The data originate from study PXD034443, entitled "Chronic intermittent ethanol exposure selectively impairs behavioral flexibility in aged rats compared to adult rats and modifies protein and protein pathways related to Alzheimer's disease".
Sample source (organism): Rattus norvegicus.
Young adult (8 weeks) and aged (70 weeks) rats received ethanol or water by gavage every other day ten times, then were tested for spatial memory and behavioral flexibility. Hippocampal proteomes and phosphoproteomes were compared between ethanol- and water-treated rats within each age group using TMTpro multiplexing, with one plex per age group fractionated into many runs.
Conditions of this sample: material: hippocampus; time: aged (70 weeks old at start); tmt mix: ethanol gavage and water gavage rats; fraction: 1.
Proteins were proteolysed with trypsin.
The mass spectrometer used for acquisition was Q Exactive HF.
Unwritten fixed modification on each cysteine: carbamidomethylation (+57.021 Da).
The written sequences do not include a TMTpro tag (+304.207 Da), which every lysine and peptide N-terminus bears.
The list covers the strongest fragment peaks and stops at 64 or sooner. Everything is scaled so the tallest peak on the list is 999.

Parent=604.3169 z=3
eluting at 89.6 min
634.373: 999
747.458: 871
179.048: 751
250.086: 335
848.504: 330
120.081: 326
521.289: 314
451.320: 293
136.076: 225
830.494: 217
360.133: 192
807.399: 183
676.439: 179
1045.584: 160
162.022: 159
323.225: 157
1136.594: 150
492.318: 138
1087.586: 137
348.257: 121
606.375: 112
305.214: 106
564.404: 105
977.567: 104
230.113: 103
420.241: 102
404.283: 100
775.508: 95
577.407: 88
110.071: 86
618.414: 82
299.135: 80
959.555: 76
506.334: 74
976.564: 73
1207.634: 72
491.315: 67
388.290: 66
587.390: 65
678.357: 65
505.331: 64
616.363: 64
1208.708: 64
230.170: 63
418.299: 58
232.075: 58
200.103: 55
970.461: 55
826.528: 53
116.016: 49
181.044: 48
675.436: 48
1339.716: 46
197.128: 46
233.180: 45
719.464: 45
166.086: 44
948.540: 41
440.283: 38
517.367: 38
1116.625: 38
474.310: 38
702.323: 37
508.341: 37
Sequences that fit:
* DTLITQCAQILAC 99%
Modifications: only the fixed ones; Molecular formula: C70[13C]7H132N18[15N]2O25S2; Theoretical neutral mass: 1809.9289 Da; Mass error: -0.0 ppm; Share of listed intensity explained: 54%; Cleavages seen: 10 of 12; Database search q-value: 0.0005; Source protein: SEC24 homolog C, COPII coat complex component (Sec24c, A0A0G2K626); Neutral mass: 1809.929 Da; Peptide ends: one end was not made by the enzyme
Labelled peaks: 179.05: y1, 200.10: internal AQ, 230.11: internal TQ, 232.08: y2-H2O, 250.09: y2, 305.21: tag ion, 360.13: internal QCA, 420.24: b1, 521.29: b2, 606.38: a3, 616.36: b3-H2O, 634.37: b3, 719.46: a4, 747.46: b4, 830.49: b5-H2O, 848.50: b5, 976.56: b6, 1136.59: b7, 1207.63: b8